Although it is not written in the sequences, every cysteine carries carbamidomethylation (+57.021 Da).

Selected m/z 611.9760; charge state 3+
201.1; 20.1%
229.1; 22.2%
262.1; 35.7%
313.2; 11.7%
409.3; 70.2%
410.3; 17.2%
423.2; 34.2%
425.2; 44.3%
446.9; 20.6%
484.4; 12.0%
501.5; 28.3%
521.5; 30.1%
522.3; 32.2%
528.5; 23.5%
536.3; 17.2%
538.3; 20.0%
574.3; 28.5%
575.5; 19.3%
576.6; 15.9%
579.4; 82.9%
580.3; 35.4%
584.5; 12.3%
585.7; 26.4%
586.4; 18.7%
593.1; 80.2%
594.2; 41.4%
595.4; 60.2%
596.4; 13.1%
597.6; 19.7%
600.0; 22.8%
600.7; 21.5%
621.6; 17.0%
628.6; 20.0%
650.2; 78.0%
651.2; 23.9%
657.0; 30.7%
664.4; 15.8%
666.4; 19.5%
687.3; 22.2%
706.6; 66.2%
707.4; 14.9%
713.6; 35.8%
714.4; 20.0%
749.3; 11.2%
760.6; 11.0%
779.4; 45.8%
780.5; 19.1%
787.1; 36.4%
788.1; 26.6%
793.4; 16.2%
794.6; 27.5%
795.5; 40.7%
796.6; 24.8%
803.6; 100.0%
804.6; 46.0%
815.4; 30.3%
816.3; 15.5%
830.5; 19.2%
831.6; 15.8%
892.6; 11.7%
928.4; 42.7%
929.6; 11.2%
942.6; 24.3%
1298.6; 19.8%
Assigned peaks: 262.1 [y2] | 409.3 [y3] | 410.3 [y3 M+1] | 446.9 [b8^2+] | 522.3 [y4] | 584.5 [y9-H2O^2+] | 593.1 [y9^2+] | 657.0 [b11^2+] | 713.6 [b12^2+] | 787.1 [b13^2+] | 795.5 [y6] | 796.6 [y6 M+1] | 830.5 [b14^2+] | 892.6 [b8] | 942.6 [y7]
Peptide call: AMSLM(+15.99)VSRFCILFSR
Chance of being right: 95%
Close rivals: AM(+15.99)SLMVSRFCILFSR 5%
Same sequence; the site is what is uncertain.
Modifications: oxidation on M5
Formula: C80H132N22O21S3
Calculated monoisotopic mass: 1832.9100 Da
Intensity explained: 26%
Cleavages seen: 7 of 14
Order not fixed by the main ion series: A1-V6, S7-R8, C10-I11

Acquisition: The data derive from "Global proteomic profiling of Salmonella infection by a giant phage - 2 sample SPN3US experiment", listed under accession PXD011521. The digesting enzyme was trypsin. Analysis was carried out on LTQ Orbitrap Velos. Expect fragment mass errors of up to 0.5 m/z.